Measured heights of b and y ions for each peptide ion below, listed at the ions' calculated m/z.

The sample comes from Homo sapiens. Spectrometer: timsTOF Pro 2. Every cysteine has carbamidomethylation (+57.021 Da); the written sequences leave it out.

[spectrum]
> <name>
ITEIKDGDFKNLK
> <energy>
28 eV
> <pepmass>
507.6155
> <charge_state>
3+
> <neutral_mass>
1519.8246
#m/z  I  ion
325.205  31  y5++
374.240  17  y3
468.743  22  y8++
502.335  30  y4
532.790  23  y9++
589.332  40  y10++
631.325  32  b11++
649.403  19  y5
653.854  34  y11++
687.867  13  b12++
700.388  15  b6
704.378  100  y12++
757.409  6  b7
764.430  19  y6
821.452  23  y7
872.436  11  b8
936.479  32  y8
1019.504  15  b9
1064.573  24  y9
1177.658  5  y10
1261.642  12  b11

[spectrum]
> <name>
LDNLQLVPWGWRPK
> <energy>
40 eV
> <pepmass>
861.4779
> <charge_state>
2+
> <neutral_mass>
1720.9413
#m/z  I  ion
343.161  58  b3
456.245  79  b4
584.304  28  b5
586.346  41  y4
643.367  41  y5
697.388  76  b6
796.456  63  b7
829.447  100  y6
893.509  27  b8
926.500  60  y7
1025.568  50  y8
1266.711  29  y10

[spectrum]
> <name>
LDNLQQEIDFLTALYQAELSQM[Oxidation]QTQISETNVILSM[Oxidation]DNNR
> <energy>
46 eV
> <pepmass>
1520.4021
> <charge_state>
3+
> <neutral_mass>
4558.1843
#m/z  I  ion
712.362  37  b6
752.299  73  y6
865.383  37  y7
954.489  27  b8
1063.496  100  y18++
1069.516  58  b9
1171.042  58  y20++
1227.584  29  y21++
1292.626  67  y11
1329.668  13  b11
1391.653  68  y24++
1430.716  48  b12
1508.701  28  y13
1529.726  59  y26++
1615.769  65  y28++

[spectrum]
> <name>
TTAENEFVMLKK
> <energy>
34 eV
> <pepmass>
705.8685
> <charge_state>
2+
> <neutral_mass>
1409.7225
#m/z  I  ion
403.182  69  b4
519.332  100  y4
765.469  73  y6
793.336  35  b7
892.405  34  b8
894.512  12  y7
1008.555  49  y8
1137.597  75  y9
1208.634  86  y10

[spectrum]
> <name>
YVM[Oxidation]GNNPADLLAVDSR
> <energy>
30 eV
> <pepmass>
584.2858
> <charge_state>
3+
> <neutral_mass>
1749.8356
#m/z  I  ion
262.151  39  y2
263.139  32  b2
377.178  45  y3
387.229  39  y7++
410.174  31  b3
467.196  22  b4
476.246  33  y4
480.261  24  y9++
528.788  37  y10++
547.283  100  y5
581.239  25  b5
660.367  68  y6
671.341  27  y13++
695.282  93  b6
773.452  28  y7
863.372  6  b8
888.479  59  y8
959.516  42  y9
978.399  36  b9
1056.568  20  y10
1091.483  23  b10
1170.611  19  y11
1204.567  6  b11

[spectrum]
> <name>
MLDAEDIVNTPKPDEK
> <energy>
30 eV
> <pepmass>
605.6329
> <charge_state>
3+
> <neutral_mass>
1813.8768
#m/z  I  ion
245.132  11  b2
276.155  13  y2
357.195  14  y6++
360.159  13  b3
391.182  6  y3
431.196  2  b4
464.740  22  y8++
488.235  16  y4
514.275  26  y9++
560.238  25  b5
570.817  15  y10++
616.330  15  y5
628.330  50  y11++
675.265  23  b6
692.851  16  y12++
713.383  31  y6
728.370  95  y13++
770.372  7  b14++
785.883  100  y14++
788.349  2  b7
814.430  35  y7
842.425  43  y15++
887.418  23  b8
928.473  58  y8
1001.461  6  b9
1027.542  53  y9
1140.626  9  y10
1255.653  10  y11
1384.695  8  y12
1455.733  11  y13
1539.736  10  b14

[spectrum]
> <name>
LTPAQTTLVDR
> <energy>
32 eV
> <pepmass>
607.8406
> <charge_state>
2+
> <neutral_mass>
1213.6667
#m/z  I  ion
290.146  9  y2
389.214  37  y3
502.298  45  y4
603.346  4  y5
704.394  63  y6
713.383  16  b7
826.467  38  b8
832.452  27  y7
903.489  100  y8
1000.542  65  y9

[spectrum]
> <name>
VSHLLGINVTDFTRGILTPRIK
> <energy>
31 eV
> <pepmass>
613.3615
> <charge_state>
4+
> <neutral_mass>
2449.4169
#m/z  I  ion
324.167  21  b3
360.724  53  b7++
364.245  54  y6++
437.251  21  b4
467.279  48  b9++
513.351  38  y4
550.335  55  b5
577.872  91  y10++
607.356  46  b6
614.398  54  y5
651.406  78  y11++
708.920  27  y12++
720.440  89  b7
727.482  47  y6
759.444  50  y13++
808.978  100  y14++
834.483  51  b8
865.999  65  y15++
933.552  53  b9
951.052  57  y17++

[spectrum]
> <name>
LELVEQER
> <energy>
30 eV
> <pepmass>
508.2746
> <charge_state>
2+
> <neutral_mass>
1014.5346
#m/z  I  ion
356.218  50  b3
432.220  24  y3
455.286  50  b4
561.263  39  y4
660.331  79  y5
773.415  100  y6
841.430  21  b7
902.458  44  y7

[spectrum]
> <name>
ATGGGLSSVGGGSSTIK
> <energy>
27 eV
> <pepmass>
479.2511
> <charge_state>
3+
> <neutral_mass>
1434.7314
#m/z  I  ion
344.156  25  b5
448.277  35  y4
457.241  20  b6
535.309  23  y5
544.273  27  b7
592.330  32  y6
631.305  26  b8
649.352  37  y7
706.373  100  y8
730.373  22  b9
805.441  27  y9
892.473  40  y10
979.505  26  y11

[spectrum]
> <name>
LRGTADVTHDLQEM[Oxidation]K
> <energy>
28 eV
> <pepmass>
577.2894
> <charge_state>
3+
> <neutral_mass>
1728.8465
#m/z  I  ion
294.148  47  y2
428.262  45  b4
458.713  62  y7++
509.237  100  y8++
533.767  81  b10++
551.249  25  y4
558.771  72  y9++
590.309  8  b11++
614.326  50  b6
654.339  61  b12++
664.333  8  y5
713.394  43  b7
718.860  56  b13++
730.838  43  y13++
779.360  10  y6
792.378  34  b14++
808.888  41  y14++
814.442  50  b8
916.419  31  y7
1116.535  22  y9

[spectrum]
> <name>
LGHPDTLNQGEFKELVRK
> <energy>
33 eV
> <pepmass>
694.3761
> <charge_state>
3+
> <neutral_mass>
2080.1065
#m/z  I  ion
308.172  31  b3
402.282  26  y3
405.224  14  b4
460.290  29  y7++
488.746  27  b9++
515.366  22  y4
517.257  57  b10++
520.251  13  b5
524.811  18  y8++
553.322  26  y9++
617.351  18  y10++
621.299  19  b6
644.409  34  y5
674.373  8  y11++
730.915  3  y12++
734.383  14  b7
772.504  19  y6
781.438  29  y13++
838.952  19  y14++
848.426  8  b8
887.478  100  y15++
919.572  36  y7
968.008  20  b17++
984.518  18  y17++
1048.615  22  y8
1105.636  24  y9
1162.549  22  b11
1233.695  7  y10
1309.617  7  b12
1347.738  14  y11